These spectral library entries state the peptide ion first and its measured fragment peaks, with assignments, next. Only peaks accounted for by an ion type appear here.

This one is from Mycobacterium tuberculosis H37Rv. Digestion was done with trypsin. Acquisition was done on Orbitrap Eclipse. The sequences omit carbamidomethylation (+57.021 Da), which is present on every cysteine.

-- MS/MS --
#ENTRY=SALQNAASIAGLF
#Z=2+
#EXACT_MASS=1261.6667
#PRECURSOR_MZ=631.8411
mz | INTENSITY | annotation
--- | --- | ---
120.081 | 100 | imm F
166.086 | 89 | y1
725.361 | 52 | b8-H2O
143.118 | 50 | internal GL-CO
743.370 | 48 | b8
242.150 | 45 | internal LQ
585.301 | 38 | b6
568.278 | 29 | b6-NH3
279.171 | 26 | y2
838.443 | 24 | b9-H2O
656.338 | 23 | b7
567.292 | 20 | b6-H2O
966.504 | 18 | b11-H2O
639.314 | 18 | b7-NH3
400.220 | 18 | b4
272.161 | 18 | b3
856.455 | 16 | b9
171.113 | 16 | internal GL
984.509 | 14 | b11
638.327 | 13 | b7-H2O
173.128 | 12 | internal SI-CO
514.262 | 12 | b5
329.183 | 12 | internal SIAG
497.237 | 12 | b5-NH3
382.210 | 11 | b4-H2O
254.150 | 11 | b3-H2O
159.076 | 10 | b2
185.128 | 8 | internal AL
314.147 | 8 | internal QNA
201.124 | 8 | internal SI
ID confidence: near certain